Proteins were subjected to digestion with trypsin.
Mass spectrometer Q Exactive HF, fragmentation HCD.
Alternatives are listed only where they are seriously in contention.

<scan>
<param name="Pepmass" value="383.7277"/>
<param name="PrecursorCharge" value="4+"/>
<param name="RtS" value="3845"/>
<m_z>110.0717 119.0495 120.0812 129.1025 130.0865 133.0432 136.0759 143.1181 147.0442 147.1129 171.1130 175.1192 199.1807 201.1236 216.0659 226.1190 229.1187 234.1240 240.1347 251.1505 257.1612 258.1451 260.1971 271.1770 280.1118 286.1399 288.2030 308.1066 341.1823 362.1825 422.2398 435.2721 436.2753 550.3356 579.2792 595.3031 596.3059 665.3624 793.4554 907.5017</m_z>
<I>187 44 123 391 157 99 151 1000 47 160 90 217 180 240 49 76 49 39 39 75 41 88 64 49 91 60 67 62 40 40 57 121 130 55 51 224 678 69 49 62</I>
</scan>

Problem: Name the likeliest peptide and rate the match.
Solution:
* IIGIDINKDKFQK (prob. 99%)

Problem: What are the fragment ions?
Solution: 120.0812 (immonium F), 129.1025 (y1-H2O), 130.0865 (y1-NH3), 147.1129 (y1), 199.1807 (a2), 257.1612 (y2-H2O), 258.1451 (y2-NH3), 422.2398 (y3), 550.3356 (y4), 665.3624 (y5), 793.4554 (y6), 907.5017 (y7)

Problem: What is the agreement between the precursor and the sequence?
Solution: From the calculated m/z, 383.7265, an error of +3.1 ppm follows.

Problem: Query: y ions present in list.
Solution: y1, y3, y4, y5, y6 and y7.